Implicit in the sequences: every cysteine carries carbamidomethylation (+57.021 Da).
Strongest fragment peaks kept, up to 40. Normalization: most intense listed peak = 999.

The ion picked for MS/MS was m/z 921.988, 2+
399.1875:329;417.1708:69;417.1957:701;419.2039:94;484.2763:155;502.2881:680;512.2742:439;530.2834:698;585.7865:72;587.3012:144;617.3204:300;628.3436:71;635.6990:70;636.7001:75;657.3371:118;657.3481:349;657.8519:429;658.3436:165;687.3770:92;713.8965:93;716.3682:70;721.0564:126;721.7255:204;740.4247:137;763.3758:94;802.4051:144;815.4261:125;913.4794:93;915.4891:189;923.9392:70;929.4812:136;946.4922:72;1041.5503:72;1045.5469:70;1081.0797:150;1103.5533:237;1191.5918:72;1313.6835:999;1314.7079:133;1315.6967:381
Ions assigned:
ion	m/z
y6	687.3770
y7	802.4051
y8	915.4891
y10	1103.5533
y12	1313.6835
y12²⁺	657.3481
y13²⁺	713.8965
b4	417.1957
b5	530.2834
b7	740.4247
b10	1041.5503
b4-H2O	399.1875
b5-H2O	512.2742
a5	502.2881
parent-NH3²⁺	913.4794
y12²⁺ iso1	657.8519
Sequences that fit:
  TLSDIPLGMIDANQNIK | high, 90%
PTMs: none
Matched intensity: 65%
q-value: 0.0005
Protein's organism: Candidatus Lokiarchaeum
Precursor neutral mass: 1841.961 Da
Residues whose order the peaks leave open: T1-D4, P6-L7, G8-M9, A12-K17

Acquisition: Material from Candidatus Lokiarchaeum ossiferum was analysed. Experimental condition: material: formaldehyde-crosslinked cell lysate; treatment: IgG beads (control); extract: immunoprecipitation, on-bead digest. Digestion of the proteins employed trypsin. The mass spectrometer was timsTOF HT.